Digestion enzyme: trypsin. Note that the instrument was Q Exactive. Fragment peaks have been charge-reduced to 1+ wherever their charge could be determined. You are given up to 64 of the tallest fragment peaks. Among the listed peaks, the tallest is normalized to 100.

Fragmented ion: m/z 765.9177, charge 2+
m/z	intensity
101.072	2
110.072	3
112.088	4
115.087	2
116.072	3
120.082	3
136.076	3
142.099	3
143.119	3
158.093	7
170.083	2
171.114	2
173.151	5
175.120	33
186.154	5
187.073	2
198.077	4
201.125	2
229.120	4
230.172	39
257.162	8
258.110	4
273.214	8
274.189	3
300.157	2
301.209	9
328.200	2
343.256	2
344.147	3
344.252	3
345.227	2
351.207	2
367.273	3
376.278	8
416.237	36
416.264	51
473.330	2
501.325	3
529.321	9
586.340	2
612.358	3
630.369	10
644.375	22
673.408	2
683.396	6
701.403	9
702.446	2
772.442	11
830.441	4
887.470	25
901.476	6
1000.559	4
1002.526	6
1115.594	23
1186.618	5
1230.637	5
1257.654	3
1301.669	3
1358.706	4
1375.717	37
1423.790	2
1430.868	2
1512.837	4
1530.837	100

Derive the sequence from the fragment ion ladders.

Precursor m/z 765.9177 at 2+ works out to 1529.821 Da neutral mass.

y ions in order from the C-terminus, measured from water plus a proton (19.018):
y1 175.120: +156.102 = R
y2 274.189: +99.069 = V
y3 345.227: +71.038 = A
y4 416.264: +71.037 = A
y6 644.375: +228.111 = a gap, perhaps D + L/I, or E + V, or M + P
y ion 830.441: +186.066 = a gap, perhaps W, or A + D, or E + G
y ion 901.476: +71.035 = A
y ion 1002.526: +101.050 = T
y ion 1230.637: +228.111 = a gap, perhaps D + L/I, or E + V, or M + P
Spacing between the final y ion and MH+: 300.19 = A with the terminal +229.16

b-ion ladder, read starting at the N-terminus, from a single proton (1.007):
b1 301.209: +300.202 = A with the terminal +229.16
b2 416.237: +115.028 = D
b3 529.321: +113.084 = L/I
b4 630.369: +101.048 = T
b5 701.403: +71.034 = A
b6 772.442: +71.039 = A
b7 887.470: +115.028 = D
b8 1000.559: +113.089 = L/I
b9 1115.594: +115.035 = D
b10 1186.618: +71.024 = A
b11 1257.654: +71.036 = A
MH+ - H2O - last b ion: 255.16 = a gap, perhaps R + V

Peptide match [+229.1629]-ADLTAADLDAAVR; calc. mass 1529.825 Da. The steps do not tell L from I, so the letters chosen there are not shown by the ladders.

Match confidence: 99%
Fragment assignments: 112.088 [imm. R-NH3]; 143.119 [AV-CO internal]; 158.093 [y1-NH3]; 171.114 [AV internal]; 175.120 [y1]; 187.073 [AD internal]; 201.125 [DL-CO internal]; 229.120 [DL internal]; 230.172 [intact tag]; 257.162 [y2-NH3]; 258.110 [AAD internal]; 273.214 [a1]; 274.189 [y2]; 300.157 [ADL internal]; 301.209 [b1]; 328.200 [y3-NH3]; 344.147 [DLD internal]; 345.227 [y3]; 416.237 [b2]; 416.264 [y4]; 501.325 [a3]; 529.321 [b3]; 612.358 [b4-H2O]; 630.369 [b4]; 644.375 [y6]; 673.408 [a5]; 683.396 [b5-H2O]; 701.403 [b5]; 772.442 [b6]; 830.441 [y8]; 887.470 [b7]; 901.476 [y9]; 1000.559 [b8]; 1002.526 [y10]; 1115.594 [b9]; 1186.618 [b10]; 1230.637 [y12]; 1257.654 [b11]; 1530.837 [precursor]